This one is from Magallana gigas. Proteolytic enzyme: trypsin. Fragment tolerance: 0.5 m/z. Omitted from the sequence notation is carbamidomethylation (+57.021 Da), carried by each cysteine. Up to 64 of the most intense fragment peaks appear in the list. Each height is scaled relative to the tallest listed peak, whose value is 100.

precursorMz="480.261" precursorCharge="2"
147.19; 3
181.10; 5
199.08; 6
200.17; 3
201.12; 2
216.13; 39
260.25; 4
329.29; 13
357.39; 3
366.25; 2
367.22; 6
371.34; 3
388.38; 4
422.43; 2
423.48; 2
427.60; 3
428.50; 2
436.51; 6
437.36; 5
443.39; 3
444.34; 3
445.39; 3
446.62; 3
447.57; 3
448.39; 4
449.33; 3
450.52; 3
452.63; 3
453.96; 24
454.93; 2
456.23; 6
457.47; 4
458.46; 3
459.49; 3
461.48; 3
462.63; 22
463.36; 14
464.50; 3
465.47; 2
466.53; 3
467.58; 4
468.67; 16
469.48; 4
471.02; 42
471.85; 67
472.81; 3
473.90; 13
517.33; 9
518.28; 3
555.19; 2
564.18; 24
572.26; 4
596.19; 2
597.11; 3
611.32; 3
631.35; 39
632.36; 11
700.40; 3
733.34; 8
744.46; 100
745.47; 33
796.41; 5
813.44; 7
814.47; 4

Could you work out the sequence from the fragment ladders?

Precursor: m/z 480.261; charge: 2+; neutral mass: 958.507 Da.

y ions read from the C-terminal end; the starting point is water plus a proton (19.018):
y1 147.19: +128.17 = K/Q
y2 260.25: +113.06 = L/I
y3 388.38: +128.13 = K/Q
y4 517.33: +128.95 = E
y5 631.35: +114.02 = N
y6 744.46: +113.11 = L/I
Last y ion to whole peptide (MH+): 215.05 = a gap (could be K/Q + S, or N + T, in either order)

The b series is read from the N-terminus and starts from a proton (1.007):
b2 216.13: +215.12 = a gap (could be K/Q + S, or N + T, in either order)
b3 329.29: +113.16 = L/I
b4 443.39: +114.10 = N
b5 572.26: +128.87 = E
b6 700.40: +128.14 = K/Q
b7 813.44: +113.04 = L/I
Between the last b ion and the whole peptide (MH+ - H2O): 128.06 = K/Q

Result: <215.12>LNE(K/Q)L(K/Q), incomplete where a mass is shown. L = Leu or Ile.

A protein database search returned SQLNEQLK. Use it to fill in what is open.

Gap 215.12 -> SQ (215.091)
Total: 958.508 Da calculated, 958.507 Da from the precursor.

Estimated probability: 99%
Peak identities: 744.46 is y6, 471.02 is prec-H2O(2+), 631.35 is y5, 216.13 is b2, 745.47 is y6+i, 329.29 is b3, 632.36 is y5+i, 517.33 is y4, 813.44 is b7, 199.08 is b2-NH3, 796.41 is b7-NH3, 572.26 is b5, 388.38 is y3, 260.25 is y2, 814.47 is b7+i, 700.40 is b6, 443.39 is b4, 147.19 is y1, 518.28 is y4+i, 555.19 is b5-NH3